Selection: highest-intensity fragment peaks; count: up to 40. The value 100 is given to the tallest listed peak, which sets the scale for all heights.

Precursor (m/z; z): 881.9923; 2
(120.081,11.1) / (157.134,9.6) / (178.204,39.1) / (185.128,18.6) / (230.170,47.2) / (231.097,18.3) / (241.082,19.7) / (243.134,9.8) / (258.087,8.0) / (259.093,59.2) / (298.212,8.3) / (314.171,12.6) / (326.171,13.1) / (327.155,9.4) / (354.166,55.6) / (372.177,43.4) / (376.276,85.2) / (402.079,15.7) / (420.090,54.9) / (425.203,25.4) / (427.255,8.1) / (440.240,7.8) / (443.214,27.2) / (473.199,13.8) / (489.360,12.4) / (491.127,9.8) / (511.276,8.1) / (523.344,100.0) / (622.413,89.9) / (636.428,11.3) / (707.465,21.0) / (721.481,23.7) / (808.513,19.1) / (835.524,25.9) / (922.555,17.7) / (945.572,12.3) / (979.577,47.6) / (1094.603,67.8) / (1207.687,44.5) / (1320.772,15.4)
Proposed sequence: EELALLDGSNVVFK[+229.1629]
Confidence: very strong
Could also be: -
PTMs: a TMT 6/10/11-plex tag on K14; Formula: C77[13C]4H132N17[15N]O25; Theoretical neutral mass: 1761.9716 Da; Matched intensity: 78%; Bond coverage: 12 of 13; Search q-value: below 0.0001; Protein: Prefoldin subunit 6 (Pfdn6, Q03958)
Identified fragments:
(120.081,11.1) [Imm-F] / (157.134,9.6) [int(LA-CO)] / (178.204,39.1) [n/a] / (185.128,18.6) [int(LA)] / (230.170,47.2) [cleaved tag] / (231.097,18.3) [a2] / (241.082,19.7) [b2-H2O] / (243.134,9.8) [int(EL)] / (258.087,8.0) [n/a] / (259.093,59.2) [b2] / (298.212,8.3) [int(LAL)] / (314.171,12.6) [int(ELA)] / (326.171,13.1) [n/a] / (327.155,9.4) [n/a] / (354.166,55.6) [b3-H2O] / (372.177,43.4) [b3] / (376.276,85.2) [y1] / (402.079,15.7) [n/a] / (420.090,54.9) [n/a] / (425.203,25.4) [b4-H2O] / (427.255,8.1) [int(ELAL)] / (440.240,7.8) [n/a] / (443.214,27.2) [b4] / (473.199,13.8) [n/a] / (489.360,12.4) [n/a] / (491.127,9.8) [n/a] / (511.276,8.1) [n/a] / (523.344,100.0) [y2] / (622.413,89.9) [y3] / (636.428,11.3) [n/a] / (707.465,21.0) [n/a] / (721.481,23.7) [y4] / (808.513,19.1) [n/a] / (835.524,25.9) [y5] / (922.555,17.7) [y6] / (945.572,12.3) [n/a] / (979.577,47.6) [y7] / (1094.603,67.8) [y8] / (1207.687,44.5) [y9] / (1320.772,15.4) [y10]

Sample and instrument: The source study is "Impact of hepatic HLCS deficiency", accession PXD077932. The origin of the sample is Mus musculus. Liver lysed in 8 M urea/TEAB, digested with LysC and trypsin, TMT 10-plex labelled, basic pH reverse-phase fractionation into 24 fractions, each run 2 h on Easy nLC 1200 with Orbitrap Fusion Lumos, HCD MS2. The sample: run type: fraction series; material: liver; genotype: Hlcs floxed; time: 24 h fasted; tmt mix: eGFP-injected control and iCre-injected Hlcs liver knockout; fraction: 14. Digestion: trypsin. Mass spectrometer Orbitrap Fusion Lumos, fragmentation HCD.